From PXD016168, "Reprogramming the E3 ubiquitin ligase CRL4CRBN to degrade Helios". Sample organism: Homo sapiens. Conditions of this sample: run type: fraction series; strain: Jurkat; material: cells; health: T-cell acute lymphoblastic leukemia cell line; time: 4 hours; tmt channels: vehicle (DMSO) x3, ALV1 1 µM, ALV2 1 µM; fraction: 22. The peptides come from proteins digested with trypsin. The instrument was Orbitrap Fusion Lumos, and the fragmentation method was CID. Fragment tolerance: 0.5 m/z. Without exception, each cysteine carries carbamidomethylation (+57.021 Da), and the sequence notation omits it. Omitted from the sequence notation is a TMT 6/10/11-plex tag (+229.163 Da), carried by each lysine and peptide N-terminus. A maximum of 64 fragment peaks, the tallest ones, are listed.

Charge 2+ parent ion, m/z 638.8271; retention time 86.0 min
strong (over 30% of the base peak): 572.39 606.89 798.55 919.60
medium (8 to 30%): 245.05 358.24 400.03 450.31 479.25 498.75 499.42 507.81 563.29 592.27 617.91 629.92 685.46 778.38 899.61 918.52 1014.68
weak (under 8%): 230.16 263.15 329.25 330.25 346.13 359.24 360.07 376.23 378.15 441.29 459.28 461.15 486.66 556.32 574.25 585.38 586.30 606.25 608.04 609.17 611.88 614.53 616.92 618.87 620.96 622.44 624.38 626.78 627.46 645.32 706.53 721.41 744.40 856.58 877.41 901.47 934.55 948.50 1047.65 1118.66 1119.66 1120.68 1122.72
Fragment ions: 263.15 y2 +ED, 378.15 y3 +D, 479.25 y4 +T, 592.27 y5 +L, 721.41 y6 +E, 778.38 y7 +G, 877.41 y8 +V, 948.50 y9 +A, 329.25 b1 +V, 499.42 b3 +AV, 556.32 b4 +G, 685.46 b5 +E, 798.55 b6 +L, 899.61 b7 +T, 1014.68 b8 +D, 245.05 y2-H2O, 461.15 y4-H2O, 574.25 y5-H2O, 629.92 p-H2O++
Suggested sequence: VAVGELTDED [99%]
Modifications: only the fixed ones
Molecular formula: C51[13C]4H90N11[15N]O22
Explained intensity: 37%
Backbone bonds with an ion: 8 of 9
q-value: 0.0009
Source protein: DNA replication licensing factor MCM2 (MCM2, P49736)
Protein positions: 451-460
Termini: one end was not made by the enzyme
Order taken from the database: E9-D10